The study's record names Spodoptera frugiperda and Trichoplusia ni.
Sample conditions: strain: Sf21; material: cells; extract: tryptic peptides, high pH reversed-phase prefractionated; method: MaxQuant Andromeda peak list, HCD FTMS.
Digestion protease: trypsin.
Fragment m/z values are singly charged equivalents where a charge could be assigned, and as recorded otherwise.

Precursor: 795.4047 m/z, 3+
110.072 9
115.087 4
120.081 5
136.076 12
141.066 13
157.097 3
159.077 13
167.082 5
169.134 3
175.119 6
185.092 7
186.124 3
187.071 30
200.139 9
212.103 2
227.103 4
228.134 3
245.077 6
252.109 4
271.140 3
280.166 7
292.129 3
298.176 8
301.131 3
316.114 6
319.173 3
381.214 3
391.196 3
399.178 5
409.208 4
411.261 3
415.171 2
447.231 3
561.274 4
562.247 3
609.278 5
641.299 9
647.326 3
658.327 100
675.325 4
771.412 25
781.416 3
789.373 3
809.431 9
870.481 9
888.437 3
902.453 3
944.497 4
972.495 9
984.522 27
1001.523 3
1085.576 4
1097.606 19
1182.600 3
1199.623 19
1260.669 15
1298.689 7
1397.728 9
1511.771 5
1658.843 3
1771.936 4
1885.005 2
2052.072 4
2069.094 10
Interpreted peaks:
110.072 imm(H)
120.081 imm(F)
136.076 imm(Y)
157.097 internal-PS-CO
159.077 a(2)
167.082 internal-PS-H2O
175.119 y(1)
185.092 internal-PS
187.071 b(2)
200.139 internal-IN-CO
212.103 internal-PN
227.103 internal-EP
228.134 internal-IN
245.077 internal-DE
252.109 internal-NH
280.166 internal-PSL-H2O
298.176 internal-PSL
301.131 internal-HY
316.114 b(3)
319.173 y(3)
391.196 internal-YIN
399.178 internal-FNH
411.261 internal-PSLL
415.171 internal-NHY
447.231 y(4)
561.274 y(5)
641.299 y(6)-NH3
658.327 y(6)
771.412 y(7)
870.481 y(8)
984.522 y(9)
1097.606 y(10)
1260.669 y(11)
1397.728 y(12)
1511.771 y(13)
1658.843 y(14)
1771.936 y(15)
1885.005 y(16)
2052.072 y(18)-NH3
2069.094 y(18)
Best candidate: ADEPSLLFNHYINVLPNQGSR
Conf.: 99%
Calculated monoisotopic mass: 2383.1921 Da; Matched intensity: 77%; Bonds covered: 17 of 20; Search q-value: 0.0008; Stretches of unproven order: A1-D2, P4-S5, G19-S20